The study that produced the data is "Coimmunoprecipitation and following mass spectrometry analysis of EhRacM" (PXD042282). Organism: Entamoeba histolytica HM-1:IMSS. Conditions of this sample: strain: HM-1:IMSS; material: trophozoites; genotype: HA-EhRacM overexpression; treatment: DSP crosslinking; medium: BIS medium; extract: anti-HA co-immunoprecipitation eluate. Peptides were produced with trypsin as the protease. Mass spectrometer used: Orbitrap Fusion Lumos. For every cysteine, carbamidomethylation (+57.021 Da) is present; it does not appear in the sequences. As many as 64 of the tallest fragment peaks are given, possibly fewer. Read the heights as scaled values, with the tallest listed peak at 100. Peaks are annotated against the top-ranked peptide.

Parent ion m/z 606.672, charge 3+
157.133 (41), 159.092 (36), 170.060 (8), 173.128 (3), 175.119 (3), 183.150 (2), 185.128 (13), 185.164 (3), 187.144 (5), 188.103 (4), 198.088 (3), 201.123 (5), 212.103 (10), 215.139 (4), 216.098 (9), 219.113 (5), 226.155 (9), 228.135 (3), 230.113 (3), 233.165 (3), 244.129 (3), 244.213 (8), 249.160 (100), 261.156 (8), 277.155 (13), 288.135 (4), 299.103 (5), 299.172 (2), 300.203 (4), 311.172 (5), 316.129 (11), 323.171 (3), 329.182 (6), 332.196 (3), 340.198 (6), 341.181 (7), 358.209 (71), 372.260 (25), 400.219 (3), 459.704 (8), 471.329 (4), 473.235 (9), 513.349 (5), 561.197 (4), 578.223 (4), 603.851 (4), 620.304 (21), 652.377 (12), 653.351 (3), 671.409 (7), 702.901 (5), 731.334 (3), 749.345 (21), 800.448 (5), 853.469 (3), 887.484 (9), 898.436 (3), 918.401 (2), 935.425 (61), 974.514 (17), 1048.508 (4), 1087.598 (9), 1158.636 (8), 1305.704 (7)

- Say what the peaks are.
  372.260 = y3 | 471.329 = y4 | 671.409 = y6 | 800.448 = y7 | 887.484 = y8 | 974.514 = y9 | 1087.598 = y10 | 1158.636 = y11 | 1305.704 = y12 | 653.351 = y12^2 | 185.128 = b2 | 299.172 = b3 | 400.219 = b4 | 157.133 = a2 | 311.172 = int(LNT-18) | 329.182 = int(LNT) | 332.196 = int(LFA)

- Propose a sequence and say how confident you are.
  ALNTLFALSSEAEVPKK, almost certain, 99%

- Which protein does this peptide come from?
  Uncharacterized protein (EHI_068510, C4LU42), residues 526 to 542.

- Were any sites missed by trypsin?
  Missed cleavages: 1; C-terminal to K16.